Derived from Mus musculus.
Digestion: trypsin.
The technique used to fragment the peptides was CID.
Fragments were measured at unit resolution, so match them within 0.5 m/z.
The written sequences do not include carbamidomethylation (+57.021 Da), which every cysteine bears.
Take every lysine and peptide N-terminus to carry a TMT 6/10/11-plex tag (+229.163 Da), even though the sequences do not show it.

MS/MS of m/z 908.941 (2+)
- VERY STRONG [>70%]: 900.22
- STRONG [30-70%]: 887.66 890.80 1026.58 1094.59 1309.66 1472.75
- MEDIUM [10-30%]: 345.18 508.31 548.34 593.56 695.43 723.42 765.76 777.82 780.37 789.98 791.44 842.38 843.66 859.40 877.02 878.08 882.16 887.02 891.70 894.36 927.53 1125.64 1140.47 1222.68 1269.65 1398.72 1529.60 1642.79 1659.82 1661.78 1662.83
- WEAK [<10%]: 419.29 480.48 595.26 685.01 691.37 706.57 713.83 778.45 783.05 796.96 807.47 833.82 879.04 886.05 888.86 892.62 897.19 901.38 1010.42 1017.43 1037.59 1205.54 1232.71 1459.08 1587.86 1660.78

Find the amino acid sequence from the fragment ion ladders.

Converting the precursor at m/z 908.941 (2+) to neutral mass gives 1815.867 Da.

With water plus a proton (19.018) as the starting point, the y ladder from the C-terminus reads:
y ion 419.29: +400.27 = a stretch that the mass alone does not identify
y ion 548.34: +129.05 = E
y ion 791.44: +243.10 = possibly D + Q, or E + N, or G + W, or R + S (order not shown)
y ion 1037.59: +246.15 = possibly D + M, or F + V, or M(+15.99) + V (order not shown)
y ion 1094.59: +57.00 = G
y ion 1222.68: +128.09 = Q
y ion 1309.66: +86.98 = S
y ion 1472.75: +163.09 = Y
MH+ minus the last y ion: 344.12 = D with the terminal +229.16

Starting from a proton (1.007), the b series reads from the N-terminus:
b1 345.18: +344.17 = D with the terminal +229.16
b2 508.31: +163.13 = Y
b3 595.26: +86.95 = S
b4 723.42: +128.16 = Q
b5 780.37: +56.95 = G
b6 927.53: +147.16 = F
b7 1026.58: +99.05 = V
b8 1140.47: +113.89 = N
b9 1269.65: +129.18 = E
b10 1398.72: +129.07 = E
b11 1529.60: +130.88 = M
b12 1642.79: +113.19 = L/I
The gap from the last b ion to the whole peptide (MH+, less water) is 156.07, which corresponds to R

Record: peptide DYSQGFVNEEMIR, matched; mass 1815.866 Da, calculated. The ladders do not distinguish L from I.

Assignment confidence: near certain, 99%
Ions assigned: 900.22 -> precursor-H2O++, 1094.59 -> y9+, 1472.75 -> y12+, 1309.66 -> y11+, 1026.58 -> b7+, 927.53 -> b6+, 1269.65 -> b9+, 1398.72 -> b10+, 1529.60 -> b11+, 780.37 -> b5+, 345.18 -> b1+, 1222.68 -> y10+, 791.44 -> y6+, 723.42 -> b4+, 695.43 -> a4+, 548.34 -> y4+, 1642.79 -> b12+, 508.31 -> b2+, 1140.47 -> b8+, 1037.59 -> y8+, 419.29 -> y3+, 595.26 -> b3+, 706.57 -> b4-NH3+